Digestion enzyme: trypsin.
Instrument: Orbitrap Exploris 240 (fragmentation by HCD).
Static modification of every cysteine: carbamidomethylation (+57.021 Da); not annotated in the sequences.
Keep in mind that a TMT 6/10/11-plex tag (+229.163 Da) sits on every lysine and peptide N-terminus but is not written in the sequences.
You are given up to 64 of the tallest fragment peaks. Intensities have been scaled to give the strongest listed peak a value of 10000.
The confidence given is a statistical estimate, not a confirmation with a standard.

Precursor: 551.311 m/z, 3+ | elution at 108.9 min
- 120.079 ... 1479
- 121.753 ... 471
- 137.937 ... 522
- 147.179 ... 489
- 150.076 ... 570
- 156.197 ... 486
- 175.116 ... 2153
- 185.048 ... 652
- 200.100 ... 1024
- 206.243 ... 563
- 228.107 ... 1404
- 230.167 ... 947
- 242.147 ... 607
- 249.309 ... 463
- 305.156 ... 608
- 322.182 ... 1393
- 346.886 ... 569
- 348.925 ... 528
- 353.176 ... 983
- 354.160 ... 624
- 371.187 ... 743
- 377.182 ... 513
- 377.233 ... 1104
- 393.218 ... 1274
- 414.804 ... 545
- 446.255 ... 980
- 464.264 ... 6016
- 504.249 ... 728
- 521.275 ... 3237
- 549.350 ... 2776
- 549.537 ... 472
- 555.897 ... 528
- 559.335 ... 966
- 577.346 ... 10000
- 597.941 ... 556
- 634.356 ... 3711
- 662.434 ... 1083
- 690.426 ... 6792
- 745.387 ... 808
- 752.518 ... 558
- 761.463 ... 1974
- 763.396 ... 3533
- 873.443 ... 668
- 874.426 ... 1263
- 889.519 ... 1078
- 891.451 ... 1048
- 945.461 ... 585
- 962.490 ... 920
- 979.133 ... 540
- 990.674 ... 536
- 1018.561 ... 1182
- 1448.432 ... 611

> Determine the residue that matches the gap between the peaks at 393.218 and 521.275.
Taking the difference yields 128.057, in agreement with glutamine (Q), residue mass 128.059.

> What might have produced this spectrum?
FSLLAQELQAFR (0.99)

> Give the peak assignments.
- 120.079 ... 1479 Imm-F
- 121.753 ... 471 unassigned
- 137.937 ... 522 unassigned
- 147.179 ... 489 unassigned
- 150.076 ... 570 unassigned
- 156.197 ... 486 unassigned
- 175.116 ... 2153 y1
- 185.048 ... 652 unassigned
- 200.100 ... 1024 int(AQ)
- 206.243 ... 563 unassigned
- 228.107 ... 1404 unassigned
- 230.167 ... 947 tag ion
- 242.147 ... 607 int(LQ)
- 249.309 ... 463 unassigned
- 305.156 ... 608 y2-NH3
- 322.182 ... 1393 y2
- 346.886 ... 569 unassigned
- 348.925 ... 528 unassigned
- 353.176 ... 983 int(QEL-H2O)
- 354.160 ... 624 unassigned
- 371.187 ... 743 int(QEL)
- 377.182 ... 513 unassigned
- 377.233 ... 1104 b1
- 393.218 ... 1274 y3
- 414.804 ... 545 unassigned
- 446.255 ... 980 b2-H2O
- 464.264 ... 6016 b2
- 504.249 ... 728 y4-NH3
- 521.275 ... 3237 y4
- 549.350 ... 2776 a3
- 549.537 ... 472 unassigned
- 555.897 ... 528 unassigned
- 559.335 ... 966 b3-H2O
- 577.346 ... 10000 b3
- 597.941 ... 556 unassigned
- 634.356 ... 3711 y5
- 662.434 ... 1083 a4
- 690.426 ... 6792 b4
- 745.387 ... 808 y6-H2O
- 752.518 ... 558 unassigned
- 761.463 ... 1974 b5
- 763.396 ... 3533 y6
- 873.443 ... 668 y7-H2O
- 874.426 ... 1263 y7-NH3
- 889.519 ... 1078 b6
- 891.451 ... 1048 y7
- 945.461 ... 585 y8-NH3
- 962.490 ... 920 y8
- 979.133 ... 540 unassigned
- 990.674 ... 536 unassigned
- 1018.561 ... 1182 b7
- 1448.432 ... 611 unassigned

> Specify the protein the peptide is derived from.
Peripheral-type benzodiazepine receptor-associated protein 1 (Tspoap1, Q7TNF8), residues 511 to 522.

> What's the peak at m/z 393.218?
You are looking at y3 at m/z 393.218, which corresponds to the last 3 residues (AFR), charge 1+.